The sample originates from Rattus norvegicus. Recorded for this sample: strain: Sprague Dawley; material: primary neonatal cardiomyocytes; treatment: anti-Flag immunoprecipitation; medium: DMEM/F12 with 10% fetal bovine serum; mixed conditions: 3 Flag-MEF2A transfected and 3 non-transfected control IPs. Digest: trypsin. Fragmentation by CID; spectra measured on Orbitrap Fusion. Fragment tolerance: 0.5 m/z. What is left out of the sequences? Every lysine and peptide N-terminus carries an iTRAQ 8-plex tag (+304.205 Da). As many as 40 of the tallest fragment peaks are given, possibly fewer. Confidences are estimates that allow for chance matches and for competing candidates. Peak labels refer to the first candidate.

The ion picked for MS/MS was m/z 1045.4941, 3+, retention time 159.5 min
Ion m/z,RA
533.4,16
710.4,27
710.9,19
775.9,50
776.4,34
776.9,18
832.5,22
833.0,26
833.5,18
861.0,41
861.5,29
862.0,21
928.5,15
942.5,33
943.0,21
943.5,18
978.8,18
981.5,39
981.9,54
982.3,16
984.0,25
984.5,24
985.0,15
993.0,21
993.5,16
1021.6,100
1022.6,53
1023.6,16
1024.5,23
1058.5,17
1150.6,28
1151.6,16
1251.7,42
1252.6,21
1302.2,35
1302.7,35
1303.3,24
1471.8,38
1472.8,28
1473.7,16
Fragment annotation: 1021.6: y8, 1150.6: y9, 1251.7: y10, 1471.8: y12, 533.4: b2, 710.4: b9²⁺, 775.9: b10²⁺, 832.5: b11²⁺, 861.0: b12²⁺, 942.5: b13²⁺, 993.0: b14²⁺, 984.0: b14-H2O²⁺, 1022.6: y8 iso1, 1151.6: y9 iso1, 1252.6: y10 iso1, 1472.8: y12 iso1
Peptide: LDWSHNFTNMLGYTEPQFTELMR
Confidence in the match: strong, 90%
Chemical formula: C134[13C]7H208N35[15N]O41S2
Intensity explained: 50%
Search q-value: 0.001
Order not fixed by the main ion series: L1-D2, W3-N9, P16-R23